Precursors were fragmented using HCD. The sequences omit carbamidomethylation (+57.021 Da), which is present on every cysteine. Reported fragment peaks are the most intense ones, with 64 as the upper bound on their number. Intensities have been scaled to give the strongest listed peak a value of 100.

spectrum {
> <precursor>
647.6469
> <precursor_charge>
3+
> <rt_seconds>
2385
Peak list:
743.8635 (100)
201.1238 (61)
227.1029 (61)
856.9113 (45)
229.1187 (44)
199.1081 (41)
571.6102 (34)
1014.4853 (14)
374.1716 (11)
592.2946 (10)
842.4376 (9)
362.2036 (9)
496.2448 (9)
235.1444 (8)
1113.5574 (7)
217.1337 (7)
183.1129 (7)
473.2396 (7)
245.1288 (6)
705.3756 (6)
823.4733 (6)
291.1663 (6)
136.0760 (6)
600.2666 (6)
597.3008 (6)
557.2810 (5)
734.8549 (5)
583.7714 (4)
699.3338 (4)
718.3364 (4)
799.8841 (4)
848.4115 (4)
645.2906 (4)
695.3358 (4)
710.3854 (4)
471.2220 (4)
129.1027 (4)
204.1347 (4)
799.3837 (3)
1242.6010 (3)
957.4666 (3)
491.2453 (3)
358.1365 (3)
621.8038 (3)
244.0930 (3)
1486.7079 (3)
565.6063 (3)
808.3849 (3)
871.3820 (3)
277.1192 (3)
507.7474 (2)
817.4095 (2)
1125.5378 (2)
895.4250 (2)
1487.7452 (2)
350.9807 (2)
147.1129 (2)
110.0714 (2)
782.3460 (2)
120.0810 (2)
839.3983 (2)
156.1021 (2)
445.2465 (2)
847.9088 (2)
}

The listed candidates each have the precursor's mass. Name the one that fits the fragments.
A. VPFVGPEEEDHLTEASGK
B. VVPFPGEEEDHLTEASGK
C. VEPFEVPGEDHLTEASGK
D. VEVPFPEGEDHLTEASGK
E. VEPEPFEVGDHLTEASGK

(E)
Matched fragment ions of the b and y series: 10 for A, 9 for B, 14 for C, 11 for D and 22 for E.

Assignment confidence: almost certain, 99%
Interpreted peaks: 110.0714: Imm-H, 120.0810: Imm-F, 129.1027: y1-H2O, 147.1129: y1, 199.1081: EP-CO internal, 201.1238: a2, 204.1347: y2, 217.1337: PF-CO internal, 227.1029: EP internal, 229.1187: b2, 245.1288: PF internal, 277.1192: FE internal, 291.1663: y3, 362.2036: y4, 374.1716: EPF internal, 471.2220: PEPF internal, 473.2396: y5-H2O, 491.2453: y5, 507.7474: y10^2, 557.2810: y11^2, 571.6102: y16^3, 592.2946: y6, 600.2666: PEPFE internal, 621.8038: y12^2, 645.2906: PFEVGD internal, 695.3358: y13^2, 699.3338: b6, 705.3756: y7, 734.8549: y14-H2O^2, 743.8635: y14^2, 799.3837: y15-H2O^2, 799.8841: y15-H2O^2 iso1, 808.3849: y15^2, 842.4376: y8, 847.9088: y16-H2O^2, 856.9113: y16^2, 957.4666: y9, 1014.4853: y10, 1113.5574: y11, 1242.6010: y12, 1486.7079: y14